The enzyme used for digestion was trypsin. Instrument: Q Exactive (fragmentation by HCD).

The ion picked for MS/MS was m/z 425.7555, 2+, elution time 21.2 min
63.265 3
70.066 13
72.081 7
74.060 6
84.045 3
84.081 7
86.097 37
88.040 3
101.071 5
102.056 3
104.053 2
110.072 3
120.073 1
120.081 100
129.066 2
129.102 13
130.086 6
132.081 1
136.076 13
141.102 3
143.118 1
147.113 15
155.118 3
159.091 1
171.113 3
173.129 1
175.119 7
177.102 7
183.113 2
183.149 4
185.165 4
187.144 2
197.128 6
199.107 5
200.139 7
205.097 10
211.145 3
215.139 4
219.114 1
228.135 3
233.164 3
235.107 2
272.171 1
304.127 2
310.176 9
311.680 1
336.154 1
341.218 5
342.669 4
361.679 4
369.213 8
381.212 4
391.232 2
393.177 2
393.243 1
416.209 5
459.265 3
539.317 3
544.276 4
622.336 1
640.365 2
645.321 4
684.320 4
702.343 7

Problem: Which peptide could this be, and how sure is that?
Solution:
  LPTPTPPK (highly likely)

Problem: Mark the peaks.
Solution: Imm-P at 70.066, Imm-T at 74.060, Imm-K-NH3 at 84.081, Imm-L/I at 86.097, y1-H2O at 129.102, y1-NH3 at 130.086, y1 at 147.113, a2 at 183.149, b2 at 211.145, y6-H2O^2 at 311.680, y3 at 341.218, y7^2 at 369.213, b4-H2O at 391.232, y5 at 539.317, y6 at 640.365
Likely also present: FGTYAYK [z=2] - b2 at 205.097, y2 at 310.176, y3 at 381.212, y4 at 544.276, y5 at 645.321, y6 at 702.343